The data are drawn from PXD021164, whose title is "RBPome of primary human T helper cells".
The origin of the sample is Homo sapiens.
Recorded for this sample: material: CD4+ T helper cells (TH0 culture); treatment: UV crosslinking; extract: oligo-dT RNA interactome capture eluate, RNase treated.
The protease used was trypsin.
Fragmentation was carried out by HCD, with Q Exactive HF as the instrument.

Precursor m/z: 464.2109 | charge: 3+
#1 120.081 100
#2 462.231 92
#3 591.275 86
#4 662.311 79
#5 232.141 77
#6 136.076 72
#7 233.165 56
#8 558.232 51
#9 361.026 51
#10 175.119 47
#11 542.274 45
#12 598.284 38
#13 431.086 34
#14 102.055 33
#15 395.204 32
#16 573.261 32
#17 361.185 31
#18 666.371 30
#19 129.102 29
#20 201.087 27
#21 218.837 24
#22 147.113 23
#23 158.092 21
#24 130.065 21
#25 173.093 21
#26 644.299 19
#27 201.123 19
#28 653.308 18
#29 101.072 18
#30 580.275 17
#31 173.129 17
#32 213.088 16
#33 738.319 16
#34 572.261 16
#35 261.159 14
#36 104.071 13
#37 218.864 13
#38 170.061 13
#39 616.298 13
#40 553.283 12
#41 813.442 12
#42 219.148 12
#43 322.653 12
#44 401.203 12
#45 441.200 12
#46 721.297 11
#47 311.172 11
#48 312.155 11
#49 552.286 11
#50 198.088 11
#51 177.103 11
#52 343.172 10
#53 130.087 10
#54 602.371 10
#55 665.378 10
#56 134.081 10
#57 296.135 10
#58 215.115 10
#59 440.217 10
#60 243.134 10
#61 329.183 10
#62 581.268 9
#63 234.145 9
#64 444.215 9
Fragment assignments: 175.119: y1+ | 395.204: y3+ | 542.274: y4+ | 296.135: b2+ | 558.232: b4+ | 721.297: b5+ | 158.092: y1-NH3+ | 653.308: y5-NH3+ | 101.072: imm(Q) | 120.081: imm(F) | 136.076: imm(Y)
First choice: TH(+57.02)FDYQFGYR
P(correct): 55%
Competing matches: (+57.02)-THFDYQFGYR (20%)